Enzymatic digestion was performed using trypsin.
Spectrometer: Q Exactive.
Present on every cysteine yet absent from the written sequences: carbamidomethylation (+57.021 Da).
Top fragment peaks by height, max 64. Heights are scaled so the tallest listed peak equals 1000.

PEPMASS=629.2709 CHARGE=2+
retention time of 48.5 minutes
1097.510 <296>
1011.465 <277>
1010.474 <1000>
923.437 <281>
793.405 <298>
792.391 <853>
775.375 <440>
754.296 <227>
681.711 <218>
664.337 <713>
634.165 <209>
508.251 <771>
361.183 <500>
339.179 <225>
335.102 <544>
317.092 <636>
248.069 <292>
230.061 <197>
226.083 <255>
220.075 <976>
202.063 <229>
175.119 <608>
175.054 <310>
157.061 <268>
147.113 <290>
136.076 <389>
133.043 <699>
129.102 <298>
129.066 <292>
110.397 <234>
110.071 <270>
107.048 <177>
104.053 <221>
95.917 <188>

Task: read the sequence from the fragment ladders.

Precursor at m/z 629.2709 and 2+, hence neutral mass 1256.527 Da.

We read the y series from the C-terminus, starting from water plus a proton (19.018):
y1 175.119: +156.101 = R
y 361.183: +186.064 = a mass that would fit W, or A + D, or E + G
y 508.251: +147.068 = F
y 664.337: +156.086 = a mass that would fit R, or G + V
y 792.391: +128.054 = Q
y 923.437: +131.046 = M
y 1010.474: +87.037 = S
y 1097.510: +87.036 = S
What remains between the final y ion and the whole peptide (MH+)? 160.02 = C(+57.02)

Series: b; read from: N-terminus; start: a proton (1.007):
b2 248.069: +247.062 = a mass that would fit C(+57.02) + S
b3 335.102: +87.033 = S

These singly charged ions give only part of the sequence: CSSMQ<156.086>F<186.064>R.

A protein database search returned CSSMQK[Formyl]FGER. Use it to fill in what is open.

- K[Formyl]: calculated 156.090, observed 156.086
- GE: calculated 186.064, observed 186.064
Peptide mass: 1256.528 Da (calculated).

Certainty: 90%
Labelled peaks:
104.053 immonium M
133.043 a1
175.119 y1
220.075 a2
230.061 b2-H2O
248.069 b2
317.092 b3-H2O
335.102 b3
361.183 y3
508.251 y4
664.337 y5
775.375 y6-NH3
792.391 y6
923.437 y7
1010.474 y8
1097.510 y9